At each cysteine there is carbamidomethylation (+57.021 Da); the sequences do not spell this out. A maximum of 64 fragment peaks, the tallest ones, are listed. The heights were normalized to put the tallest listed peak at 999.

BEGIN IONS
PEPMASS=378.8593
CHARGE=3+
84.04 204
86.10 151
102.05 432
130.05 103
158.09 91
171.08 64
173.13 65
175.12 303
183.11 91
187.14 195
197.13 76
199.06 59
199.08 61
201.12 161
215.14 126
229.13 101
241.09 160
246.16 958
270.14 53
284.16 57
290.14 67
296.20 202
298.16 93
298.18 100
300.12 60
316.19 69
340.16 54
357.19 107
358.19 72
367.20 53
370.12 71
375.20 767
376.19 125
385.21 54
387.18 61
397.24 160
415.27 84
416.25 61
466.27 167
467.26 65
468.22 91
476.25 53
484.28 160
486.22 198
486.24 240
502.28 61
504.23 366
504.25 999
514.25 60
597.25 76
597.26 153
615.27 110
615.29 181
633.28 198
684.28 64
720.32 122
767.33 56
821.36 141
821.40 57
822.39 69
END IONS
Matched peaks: 175.12 (y1) | 246.16 (y2) | 375.20 (y3) | 504.25 (y4) | 633.28 (y5) | 720.32 (y6) | 821.36 (y7) | 201.12 (b2) | 502.28 (b5) | 158.09 (y1-17) | 229.13 (y2-17) | 357.19 (y3-18) | 486.22 (y4-18) | 615.27 (y5-18) | 183.11 (b2-18) | 296.20 (b3-18) | 397.24 (b4-18) | 484.28 (b5-18) | 173.13 (a2) | 187.14 (int TL-28) | 197.13 (int TL-18) | 215.14 (int TL) | 84.04 (imm E-18) | 86.10 (imm L/I) | 102.05 (imm E)
Leading candidate: VTLTSEEEAR (confidence 0.99)
Modifications: none | Calculated monoisotopic mass: 1133.5564 Da | Precursor mass error: -0.3 ppm | Intensity explained: 65% | Cleavages seen: 8 of 9 | Organism: Homo sapiens | Neutral mass: 1133.556 Da | Order not fixed by the main ion series: V1-T2

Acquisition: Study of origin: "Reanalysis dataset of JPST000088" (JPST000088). Sample origin: Homo sapiens. Protease: trypsin. Note that the instrument was TripleTOF 5600.